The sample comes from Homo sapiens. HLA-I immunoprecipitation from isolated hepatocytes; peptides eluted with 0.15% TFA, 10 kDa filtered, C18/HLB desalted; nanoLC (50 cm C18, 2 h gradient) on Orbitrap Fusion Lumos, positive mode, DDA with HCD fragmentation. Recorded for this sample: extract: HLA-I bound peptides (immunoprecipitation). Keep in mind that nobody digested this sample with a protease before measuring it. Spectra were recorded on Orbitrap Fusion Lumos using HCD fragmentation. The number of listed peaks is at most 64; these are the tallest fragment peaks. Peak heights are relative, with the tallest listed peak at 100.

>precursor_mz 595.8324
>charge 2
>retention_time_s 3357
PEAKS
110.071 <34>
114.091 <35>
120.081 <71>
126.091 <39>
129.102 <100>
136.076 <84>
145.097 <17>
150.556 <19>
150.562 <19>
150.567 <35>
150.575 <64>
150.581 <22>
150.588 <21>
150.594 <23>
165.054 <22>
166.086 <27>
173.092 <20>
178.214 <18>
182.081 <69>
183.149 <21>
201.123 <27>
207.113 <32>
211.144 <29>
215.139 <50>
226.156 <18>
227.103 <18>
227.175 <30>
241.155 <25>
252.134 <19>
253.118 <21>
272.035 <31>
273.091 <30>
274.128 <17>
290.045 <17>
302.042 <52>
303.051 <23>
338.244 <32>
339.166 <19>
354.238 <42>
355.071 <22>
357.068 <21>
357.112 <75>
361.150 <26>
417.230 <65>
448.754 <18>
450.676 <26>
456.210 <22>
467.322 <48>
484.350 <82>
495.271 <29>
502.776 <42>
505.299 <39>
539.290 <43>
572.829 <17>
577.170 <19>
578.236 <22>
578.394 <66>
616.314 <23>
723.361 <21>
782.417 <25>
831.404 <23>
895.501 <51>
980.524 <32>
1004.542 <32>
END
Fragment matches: {"136.076": "imm Y", "120.081": "imm F", "182.081": "y1+", "417.230": "y7++", "539.290": "y9++", "505.299": "b9++", "110.071": "imm H", "980.524": "y8+", "495.271": "b4+", "211.144": "b2+", "253.118": "y2+", "183.149": "a2+"}
Sequence: LPFHITKTAY - almost certain, 99%
Formula: C58H87N13O14
Calculated monoisotopic mass: 1189.6495 Da
Precursor error: +0.6 ppm
Matched intensity: 25%
Bonds covered: 6 of 9
Protein match: P2Y purinoceptor 6 (P2RY6, Q15077)
Residues: 253-262
Protein's organism: Homo sapiens
Neutral mass: 1189.650 Da
Order taken from the database: I5-T8